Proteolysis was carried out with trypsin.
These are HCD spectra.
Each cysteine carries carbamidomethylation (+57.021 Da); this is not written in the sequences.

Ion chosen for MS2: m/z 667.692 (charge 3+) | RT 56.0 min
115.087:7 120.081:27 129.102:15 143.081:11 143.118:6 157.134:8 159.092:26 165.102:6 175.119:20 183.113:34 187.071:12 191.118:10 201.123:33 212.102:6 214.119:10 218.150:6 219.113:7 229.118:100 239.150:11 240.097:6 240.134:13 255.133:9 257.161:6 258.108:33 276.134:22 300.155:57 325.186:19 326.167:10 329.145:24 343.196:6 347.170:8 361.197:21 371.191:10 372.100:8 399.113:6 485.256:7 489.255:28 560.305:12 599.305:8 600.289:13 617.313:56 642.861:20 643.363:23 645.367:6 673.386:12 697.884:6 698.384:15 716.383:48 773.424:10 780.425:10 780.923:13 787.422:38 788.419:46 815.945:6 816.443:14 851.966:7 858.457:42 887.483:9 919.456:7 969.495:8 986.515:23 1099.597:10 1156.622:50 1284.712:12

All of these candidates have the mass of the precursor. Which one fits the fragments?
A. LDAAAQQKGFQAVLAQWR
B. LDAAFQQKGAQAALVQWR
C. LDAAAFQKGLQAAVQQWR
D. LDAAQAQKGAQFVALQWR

Option C: LDAAAFQKGLQAAVQQWR. Tally of matched b and y ions: 11 for A, 8 for B, 17 for C and 9 for D.

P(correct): 99%
Identified fragments:
175.119	y1+
361.197	y2+
489.255	y3+
617.313	y4+
716.383	y5+
787.422	y6+
858.457	y7+
986.515	y8+
1099.597	y9+
1156.622	y10+
1284.712	y11+
642.861	y11++
780.425	y13++
815.945	y14++
229.118	b2+
300.155	b3+
371.191	b4+
599.305	y4-H2O+
600.289	y4-NH3+
969.495	y8-NH3+
698.384	y12-NH3++
201.123	a2+
343.196	a4+
115.087	int(AA-CO)
143.081	int(AA)
187.071	int(DA)
191.118	int(AF-CO)
214.119	int(AAA)
219.113	int(AF)
257.161	int(QK)
258.108	int(DAA)
276.134	int(FQ)
329.145	int(DAAA)
347.170	int(AFQ)
120.081	imm F
159.092	imm W
643.363	y11++ 13C
780.923	y13++ 13C